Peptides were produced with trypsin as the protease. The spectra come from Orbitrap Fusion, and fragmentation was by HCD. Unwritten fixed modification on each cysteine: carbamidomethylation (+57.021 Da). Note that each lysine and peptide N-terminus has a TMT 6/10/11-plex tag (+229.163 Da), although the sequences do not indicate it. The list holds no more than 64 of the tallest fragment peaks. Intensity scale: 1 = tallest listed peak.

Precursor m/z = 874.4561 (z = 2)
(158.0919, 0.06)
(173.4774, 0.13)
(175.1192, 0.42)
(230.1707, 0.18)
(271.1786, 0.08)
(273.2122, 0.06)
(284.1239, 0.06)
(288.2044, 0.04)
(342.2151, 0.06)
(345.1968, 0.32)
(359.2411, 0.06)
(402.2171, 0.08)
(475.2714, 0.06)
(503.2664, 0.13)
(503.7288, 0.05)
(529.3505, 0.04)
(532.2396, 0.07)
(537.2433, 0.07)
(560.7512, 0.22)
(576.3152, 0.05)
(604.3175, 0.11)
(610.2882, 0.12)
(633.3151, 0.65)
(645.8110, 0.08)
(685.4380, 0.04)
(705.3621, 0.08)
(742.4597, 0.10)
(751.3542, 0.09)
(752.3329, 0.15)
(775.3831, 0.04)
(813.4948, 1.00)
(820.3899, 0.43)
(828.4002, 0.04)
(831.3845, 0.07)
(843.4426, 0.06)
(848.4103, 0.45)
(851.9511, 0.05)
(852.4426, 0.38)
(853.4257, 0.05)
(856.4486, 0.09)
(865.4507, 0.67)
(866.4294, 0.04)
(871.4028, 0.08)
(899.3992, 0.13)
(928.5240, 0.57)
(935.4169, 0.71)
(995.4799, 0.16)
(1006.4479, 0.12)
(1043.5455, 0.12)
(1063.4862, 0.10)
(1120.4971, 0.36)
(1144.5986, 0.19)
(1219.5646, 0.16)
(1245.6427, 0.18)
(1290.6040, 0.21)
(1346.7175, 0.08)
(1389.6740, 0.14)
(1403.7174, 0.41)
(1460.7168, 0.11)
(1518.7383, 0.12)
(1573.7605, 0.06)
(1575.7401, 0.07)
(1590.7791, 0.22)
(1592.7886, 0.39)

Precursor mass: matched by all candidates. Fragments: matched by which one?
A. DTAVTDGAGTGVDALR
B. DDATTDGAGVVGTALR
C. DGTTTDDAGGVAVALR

C, namely DGTTTDDAGGVAVALR. b and y ions that find a matching peak: 8 for A, 8 for B and 26 for C.

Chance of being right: 0.99
Peak labels: y1-NH3+ at 158.0919, y1+ at 175.1192, whole tag at 230.1707, y2-NH3+ at 271.1786, y2+ at 288.2044, y3-NH3+ at 342.2151, b1+ at 345.1968, y3+ at 359.2411, b2+ at 402.2171, a3+ at 475.2714, b3+ at 503.2664, y5+ at 529.3505, b4+ at 604.3175, y7+ at 685.4380, b5+ at 705.3621, y8+ at 742.4597, y9+ at 813.4948, b6+ at 820.3899, p-H2O++ at 865.4507, y10+ at 928.5240, b7+ at 935.4169, b8+ at 1006.4479, y11+ at 1043.5455, b9+ at 1063.4862, b10+ at 1120.4971, y12+ at 1144.5986, b11+ at 1219.5646, y13+ at 1245.6427, b12+ at 1290.6040, b13+ at 1389.6740, y15+ at 1403.7174, b14+ at 1460.7168